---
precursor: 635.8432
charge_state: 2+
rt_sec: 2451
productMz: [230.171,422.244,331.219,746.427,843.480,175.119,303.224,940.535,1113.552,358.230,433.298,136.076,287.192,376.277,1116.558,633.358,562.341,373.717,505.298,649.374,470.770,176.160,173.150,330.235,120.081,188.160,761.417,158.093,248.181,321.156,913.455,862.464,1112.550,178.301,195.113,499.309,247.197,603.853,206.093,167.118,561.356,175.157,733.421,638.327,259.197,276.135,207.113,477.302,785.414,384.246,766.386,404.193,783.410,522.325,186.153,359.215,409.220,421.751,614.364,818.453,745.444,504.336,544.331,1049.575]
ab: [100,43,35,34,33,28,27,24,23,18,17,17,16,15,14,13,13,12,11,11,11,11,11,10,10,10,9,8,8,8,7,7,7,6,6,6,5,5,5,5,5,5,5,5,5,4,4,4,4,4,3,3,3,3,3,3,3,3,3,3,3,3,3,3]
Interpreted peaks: y1 +R (175.119); y3 +AY (409.220); y5 +QT (638.327); y6 +Q (766.386); y7 +F (913.455); b1 +[TMT6plex]-Q (358.230); b2 +F (505.298); b3 +Q (633.358); b4 +Q (761.417); b5 +T (862.464); y1-NH3 (158.093); y2-NH3 (321.156); a1 (330.235); a2 (477.302); a4 (733.421); internal FQQ (404.193); Imm-F (120.081); Imm-Y (136.076); cleaved tag (230.171)
Peptide candidates: {"[TMT6plex]-QFQQTAYR": "very high, 99%"}
Modified residues: a TMT 6/10/11-plex tag on the N-terminus; Mass error: +3.9 ppm; Share of listed intensity explained: 36%; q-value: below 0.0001; From protein: Ras-specific guanine nucleotide-releasing factor 2 (Rasgrf2, P70392); Location: 1146-1153; Observed mass: 1269.672 Da

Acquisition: Species sampled: Mus musculus. Recorded for this sample: material: spinal cord, Triton X-100 insoluble fraction; extract: 0.5% Triton X-100 insoluble fraction. The protease here was trypsin. Measured on Orbitrap Fusion Lumos.